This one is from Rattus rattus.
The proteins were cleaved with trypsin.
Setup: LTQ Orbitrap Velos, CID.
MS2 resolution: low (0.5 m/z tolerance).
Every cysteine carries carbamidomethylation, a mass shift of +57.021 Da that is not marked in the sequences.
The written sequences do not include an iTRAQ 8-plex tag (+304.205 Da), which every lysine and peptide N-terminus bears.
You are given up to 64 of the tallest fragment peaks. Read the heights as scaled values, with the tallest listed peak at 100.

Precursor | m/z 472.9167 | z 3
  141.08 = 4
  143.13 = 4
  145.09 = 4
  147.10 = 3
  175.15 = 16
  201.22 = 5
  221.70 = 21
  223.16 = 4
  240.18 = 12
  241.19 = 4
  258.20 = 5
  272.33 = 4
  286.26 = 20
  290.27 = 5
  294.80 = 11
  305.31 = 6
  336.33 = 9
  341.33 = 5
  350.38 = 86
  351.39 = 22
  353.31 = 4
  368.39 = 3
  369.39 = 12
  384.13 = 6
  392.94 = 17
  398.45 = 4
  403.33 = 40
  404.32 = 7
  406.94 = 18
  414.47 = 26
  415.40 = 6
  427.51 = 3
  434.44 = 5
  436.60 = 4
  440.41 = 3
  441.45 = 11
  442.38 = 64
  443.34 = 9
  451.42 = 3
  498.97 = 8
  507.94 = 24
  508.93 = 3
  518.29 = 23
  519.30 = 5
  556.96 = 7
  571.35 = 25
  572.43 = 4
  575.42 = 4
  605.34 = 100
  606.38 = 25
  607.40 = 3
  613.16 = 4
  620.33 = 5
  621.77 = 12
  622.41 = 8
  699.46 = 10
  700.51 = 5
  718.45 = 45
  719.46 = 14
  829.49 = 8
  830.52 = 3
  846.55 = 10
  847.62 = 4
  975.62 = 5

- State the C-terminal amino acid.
  That is arginine (R).

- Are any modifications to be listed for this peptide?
  No.

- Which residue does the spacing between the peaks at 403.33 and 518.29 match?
  Here the gap is 114.96, a match for aspartate (D) with its residue mass of 115.03.

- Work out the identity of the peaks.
    175.15 y1
  221.70 b1++
  286.26 b2++
  290.27 y2
  350.38 b3++
  403.33 y3
  404.32 y3 isotope
  406.94 b4++
  441.45 b5-H2O++
  442.38 b1
  443.34 b1 isotope
  498.97 b6-H2O++
  507.94 b6++
  518.29 y4
  519.30 y4 isotope
  571.35 b2
  572.43 b2 isotope
  605.34 y5
  606.38 y5 isotope
  621.77 b8++
  699.46 b3
  700.51 b3 isotope
  718.45 y6
  719.46 y6 isotope
  829.49 y7-NH3
  830.52 y7-NH3 isotope
  846.55 y7
  847.62 y7 isotope
  975.62 y8

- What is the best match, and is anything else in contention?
  HEQISDLDR
Conf.: very strong
Close rivals: n/a

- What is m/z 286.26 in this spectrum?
  Peak m/z 286.26 -> b2++: the first 2 residues (HE), charge 2+.